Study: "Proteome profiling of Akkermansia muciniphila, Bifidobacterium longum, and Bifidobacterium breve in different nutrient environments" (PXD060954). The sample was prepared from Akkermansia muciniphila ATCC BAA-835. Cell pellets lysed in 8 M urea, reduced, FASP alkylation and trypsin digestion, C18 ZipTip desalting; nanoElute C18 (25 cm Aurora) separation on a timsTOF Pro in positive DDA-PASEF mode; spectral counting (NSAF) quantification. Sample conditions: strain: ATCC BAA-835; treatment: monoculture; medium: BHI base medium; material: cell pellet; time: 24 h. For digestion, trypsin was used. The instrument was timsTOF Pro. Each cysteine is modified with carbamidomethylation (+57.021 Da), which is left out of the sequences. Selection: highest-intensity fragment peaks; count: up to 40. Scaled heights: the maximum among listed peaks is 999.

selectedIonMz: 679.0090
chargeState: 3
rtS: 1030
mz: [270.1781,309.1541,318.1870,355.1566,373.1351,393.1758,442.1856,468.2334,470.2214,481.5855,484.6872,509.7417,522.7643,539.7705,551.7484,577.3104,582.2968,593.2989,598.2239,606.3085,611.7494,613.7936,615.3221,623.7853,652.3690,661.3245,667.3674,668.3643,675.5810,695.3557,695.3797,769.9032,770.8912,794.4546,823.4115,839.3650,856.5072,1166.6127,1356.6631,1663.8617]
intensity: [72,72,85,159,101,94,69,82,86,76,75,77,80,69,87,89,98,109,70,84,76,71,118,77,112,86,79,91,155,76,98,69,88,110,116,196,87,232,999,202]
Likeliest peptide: ELEENSPMPTIVLSHNPK
Reliability: 90%
Not ruled out: none
Elemental formula: C88H143N23O30S | Monoisotopic mass: 2034.0092 Da | Mass error: -2.0 ppm | Share of listed intensity explained: 16% | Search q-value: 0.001 | Taxon: Akkermansia muciniphila
Ion assignments:
| m/z | ion |
|---|---|
| 1663.8617 | y15 |
| 823.4115 | y15-H2O 2+ |
| 794.4546 | y7 |
| 582.2968 | y5 |
| 695.3797 | y6 |
| 667.3674 | y12 2+ |
| 598.2239 | b5-NH3 |